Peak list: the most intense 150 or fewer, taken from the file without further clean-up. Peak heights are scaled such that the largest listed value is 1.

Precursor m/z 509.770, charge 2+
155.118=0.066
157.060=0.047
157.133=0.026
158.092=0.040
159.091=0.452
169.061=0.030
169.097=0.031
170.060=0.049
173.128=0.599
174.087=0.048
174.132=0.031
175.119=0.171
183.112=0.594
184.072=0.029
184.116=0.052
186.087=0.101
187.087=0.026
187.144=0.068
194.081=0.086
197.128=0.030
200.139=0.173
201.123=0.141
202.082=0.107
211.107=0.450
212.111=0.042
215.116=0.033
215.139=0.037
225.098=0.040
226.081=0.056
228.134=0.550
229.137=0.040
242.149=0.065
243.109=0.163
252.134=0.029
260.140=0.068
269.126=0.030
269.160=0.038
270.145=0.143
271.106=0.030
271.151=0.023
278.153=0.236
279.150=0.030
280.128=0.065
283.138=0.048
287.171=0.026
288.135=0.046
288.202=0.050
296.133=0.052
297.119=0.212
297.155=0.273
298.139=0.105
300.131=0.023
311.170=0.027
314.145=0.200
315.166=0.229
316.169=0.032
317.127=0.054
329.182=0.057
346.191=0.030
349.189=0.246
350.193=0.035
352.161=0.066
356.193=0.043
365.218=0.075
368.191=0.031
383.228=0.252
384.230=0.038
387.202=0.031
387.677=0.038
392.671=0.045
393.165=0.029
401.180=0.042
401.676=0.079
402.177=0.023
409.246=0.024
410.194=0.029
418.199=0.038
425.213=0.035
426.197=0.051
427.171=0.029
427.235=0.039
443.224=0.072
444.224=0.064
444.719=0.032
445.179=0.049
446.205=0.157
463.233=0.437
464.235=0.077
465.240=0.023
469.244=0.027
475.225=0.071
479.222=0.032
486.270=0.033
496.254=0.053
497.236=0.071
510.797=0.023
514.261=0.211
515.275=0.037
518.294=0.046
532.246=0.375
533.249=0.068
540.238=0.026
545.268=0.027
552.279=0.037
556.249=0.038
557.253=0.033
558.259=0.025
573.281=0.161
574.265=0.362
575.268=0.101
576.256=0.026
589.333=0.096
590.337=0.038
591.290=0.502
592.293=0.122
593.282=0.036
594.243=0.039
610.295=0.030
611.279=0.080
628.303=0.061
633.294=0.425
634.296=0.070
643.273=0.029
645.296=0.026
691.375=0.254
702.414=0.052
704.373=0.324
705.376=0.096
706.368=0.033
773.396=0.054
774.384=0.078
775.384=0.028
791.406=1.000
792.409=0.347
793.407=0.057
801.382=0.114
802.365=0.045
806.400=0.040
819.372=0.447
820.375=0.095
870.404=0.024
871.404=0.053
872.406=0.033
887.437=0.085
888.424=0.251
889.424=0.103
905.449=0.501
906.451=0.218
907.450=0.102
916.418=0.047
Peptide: LNSLQNAMK - 99%
Monoisotopic mass: 1017.5277 Da
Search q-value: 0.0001
Taxon: Ruegeria pomeroyi
Precursor neutral mass: 1017.525 Da
Fragment annotation:
ion	m/z
internal-NA-28	158.092
internal-NS-28	174.087
internal-NS-18	184.072
internal-NA	186.087
a2	200.139
internal-NS	202.082
b2-17	211.107
b2-17+i	212.111
b2	228.134
b2+i	229.137
internal-LQ	242.149
internal-QN	243.109
y2-18	260.140
y2	278.153
a3	287.171
b3-18	297.155
b3-17	298.139
internal-SLQ-18	311.170
internal-QNA	314.145
b3	315.166
b3+i	316.169
internal-NAM	317.127
internal-SLQ	329.182
y3	349.189
y3+i	350.193
internal-LQN	356.193
y7-18^2	387.202
internal-NSLQ	443.224
y8-17^2	444.719
y4-17	446.205
y4	463.233
y4+i	464.235
y4+2i	465.240
y5-17	574.265
y5-17+i	575.268
y5	591.290
y5+i	592.293
y6	704.373
y6+i	705.376
y7-18	773.396
y7-17	774.384
y7-17+i	775.384
y7	791.406
y7+i	792.409
y7+2i	793.407
y8-18	887.437
y8-17	888.424
y8-17+i	889.424
y8	905.449
y8+i	906.451
y8+2i	907.450
Probable second peptide in the scan: SIWTGGQDR (2+), giving y1 175.119, b2 201.123, y4 475.225, y5 532.246, b5 545.268, y6 633.294, y7 819.372

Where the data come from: Species listed for the study: Alteromonas macleodii and Ruegeria pomeroyi DSS-3. Cleavage enzyme: trypsin. Note that the instrument was Orbitrap Fusion.